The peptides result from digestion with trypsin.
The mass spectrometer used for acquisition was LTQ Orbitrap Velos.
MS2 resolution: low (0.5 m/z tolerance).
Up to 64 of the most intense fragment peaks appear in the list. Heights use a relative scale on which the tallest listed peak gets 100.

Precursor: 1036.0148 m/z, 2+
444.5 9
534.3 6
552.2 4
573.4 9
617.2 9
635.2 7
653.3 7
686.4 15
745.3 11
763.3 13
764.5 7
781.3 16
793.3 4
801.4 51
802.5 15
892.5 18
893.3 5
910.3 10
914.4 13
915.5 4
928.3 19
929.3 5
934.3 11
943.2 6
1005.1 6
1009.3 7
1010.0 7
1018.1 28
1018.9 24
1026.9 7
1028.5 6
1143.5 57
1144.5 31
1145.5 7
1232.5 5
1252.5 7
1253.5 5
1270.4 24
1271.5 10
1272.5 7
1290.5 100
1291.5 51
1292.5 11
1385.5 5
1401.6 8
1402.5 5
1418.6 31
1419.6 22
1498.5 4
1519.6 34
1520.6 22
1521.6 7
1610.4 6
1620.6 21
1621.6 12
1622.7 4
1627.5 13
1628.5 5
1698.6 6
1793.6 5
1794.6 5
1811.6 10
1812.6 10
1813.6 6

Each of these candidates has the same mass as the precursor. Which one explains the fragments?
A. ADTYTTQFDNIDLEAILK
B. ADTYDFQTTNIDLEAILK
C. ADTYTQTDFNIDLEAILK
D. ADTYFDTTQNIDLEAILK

A, which is ADTYTTQFDNIDLEAILK.

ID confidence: 0.99
Peak assignments:
444.5 → y4
534.3 → b5-H2O
552.2 → b5
573.4 → y5
635.2 → b6-H2O
653.3 → b6
686.4 → y6
763.3 → b7-H2O
764.5 → b7-H2O 13C
781.3 → b7
801.4 → y7
802.5 → y7 13C
892.5 → y15^2+
910.3 → b8-H2O
914.4 → y8
915.5 → y8 13C
928.3 → b8
929.3 → b8 13C
943.2 → y16^2+
1026.9 → precursor-H2O^2+
1028.5 → y9
1143.5 → y10
1144.5 → y10 13C
1252.5 → b11-H2O
1270.4 → b11
1271.5 → b11 13C
1290.5 → y11
1291.5 → y11 13C
1385.5 → b12
1401.6 → y12-NH3
1402.5 → y12-NH3 13C
1418.6 → y12
1419.6 → y12 13C
1498.5 → b13
1519.6 → y13
1520.6 → y13 13C
1610.4 → b14-NH3
1620.6 → y14
1621.6 → y14 13C
1627.5 → b14
1628.5 → b14 13C
1698.6 → b15
1793.6 → b16-H2O
1811.6 → b16
1812.6 → b16 13C